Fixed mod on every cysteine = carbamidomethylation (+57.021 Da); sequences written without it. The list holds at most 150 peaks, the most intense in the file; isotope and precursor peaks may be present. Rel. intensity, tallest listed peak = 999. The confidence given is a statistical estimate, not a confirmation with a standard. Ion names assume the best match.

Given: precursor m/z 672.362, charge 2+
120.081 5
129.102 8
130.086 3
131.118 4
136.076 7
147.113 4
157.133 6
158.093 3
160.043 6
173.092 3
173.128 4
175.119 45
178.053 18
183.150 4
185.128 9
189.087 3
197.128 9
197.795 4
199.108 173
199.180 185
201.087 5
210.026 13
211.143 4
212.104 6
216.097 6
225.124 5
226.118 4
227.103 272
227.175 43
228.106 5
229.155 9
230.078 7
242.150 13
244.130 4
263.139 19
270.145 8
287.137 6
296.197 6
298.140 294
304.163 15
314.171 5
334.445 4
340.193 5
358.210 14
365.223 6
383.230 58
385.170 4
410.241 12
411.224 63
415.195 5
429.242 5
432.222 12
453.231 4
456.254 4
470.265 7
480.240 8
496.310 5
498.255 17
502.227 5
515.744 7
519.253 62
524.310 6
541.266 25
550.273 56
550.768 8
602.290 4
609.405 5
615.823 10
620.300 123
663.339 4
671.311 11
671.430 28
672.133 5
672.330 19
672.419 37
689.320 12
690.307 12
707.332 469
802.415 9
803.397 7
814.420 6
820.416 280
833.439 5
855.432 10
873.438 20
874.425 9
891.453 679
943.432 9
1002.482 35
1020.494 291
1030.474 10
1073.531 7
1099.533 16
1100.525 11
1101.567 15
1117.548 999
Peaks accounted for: 175.119 = y1, 304.163 = y2, 432.222 = y3, 519.253 = y4, 620.300 = y5, 707.332 = y6, 820.416 = y7, 891.453 = y8, 1020.494 = y9, 1117.548 = y10, 615.823 = y11++, 227.175 = b2, 524.310 = b5, 158.093 = y1-NH3, 287.137 = y2-NH3, 415.195 = y3-NH3, 502.227 = y4-NH3, 602.290 = y5-H2O, 689.320 = y6-H2O, 690.307 = y6-NH3, 803.397 = y7-NH3, 873.438 = y8-H2O, 874.425 = y8-NH3, 1002.482 = y9-H2O, 1099.533 = y10-H2O, 550.273 = y10-H2O++, 550.768 = y10-NH3++, 199.180 = a2, 496.310 = a5, 157.133 = AL-CO internal, 173.092 = EA-CO internal, 183.150 = IP-CO internal, 185.128 = AL internal, 189.087 = ST internal, 199.108 = PE-CO internal, 201.087 = EA internal, 211.143 = IP internal, 216.097 = SQ internal, 227.103 = PE internal, 298.140 = PEA internal, 314.171 = EAL internal, 411.224 = IPEA internal, 498.255 = PEALS internal, 228.106 = PE internal isotope
ID: LIPEALSTSQER
Reliability: 0.99
Formula: C57H98N16O21; Intensity explained: 89%; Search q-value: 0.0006; Neutral mass: 1342.709 Da; Order not fixed by the main ion series: none

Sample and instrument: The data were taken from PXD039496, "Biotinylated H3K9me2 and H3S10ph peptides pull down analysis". Species of origin: Mus musculus. Sample details: strain: EGFP-SSC cell line; material: spermatogonial stem cell lysate; time: 48 h differentiation co-culture; extract: biotin-streptavidin peptide pull-down, on-bead digest. Peptides were produced with trypsin as the protease. Acquisition was done on Orbitrap Fusion Lumos. Charge deconvolution was applied to those fragments whose charge was readable.